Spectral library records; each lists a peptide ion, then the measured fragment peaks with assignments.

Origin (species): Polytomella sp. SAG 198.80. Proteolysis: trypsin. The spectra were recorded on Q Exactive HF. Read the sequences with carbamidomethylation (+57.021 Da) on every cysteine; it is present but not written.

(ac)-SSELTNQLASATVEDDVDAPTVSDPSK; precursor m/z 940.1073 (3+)
* 328.111/0.07 b3-H2O
* 331.195/0.23 y3
* 346.122/0.18 b3
* 459.209/0.12 b4
* 500.233/0.10 y10-NH3++
* 533.253/0.19 y5
* 560.250/0.14 b5
* 632.315/0.12 y6
* 656.286/0.09 b6-H2O
* 734.352/0.07
* 753.359/0.08
* 784.333/0.09 b7-H2O
* 802.353/0.30 b7
* 813.408/0.06
* 830.419/0.96 y8
* 861.419/0.06
* 865.390/0.15
* 892.401/0.07
* 898.411/0.19 b8-NH3
* 901.458/0.56 y9
* 908.418/0.08 y18-NH3++
* 915.423/0.22 b8
* 925.396/0.11
* 968.459/0.09 b9-H2O
* 975.428/0.16
* 986.460/0.10 b9
* 1016.480/1.00 y10
* 1054.449/0.18
* 1106.531/0.07
* 1115.544/0.16 y11
* 1156.512/0.37
* 1183.483/0.14
* 1190.517/0.18
* 1230.567/0.15 y12
* 1254.526/0.42
* 1289.581/0.13
* 1319.562/0.45
* 1345.597/0.33 y13
* 1474.636/0.34 y14
* 1519.672/0.36
Reliability: confident, 99%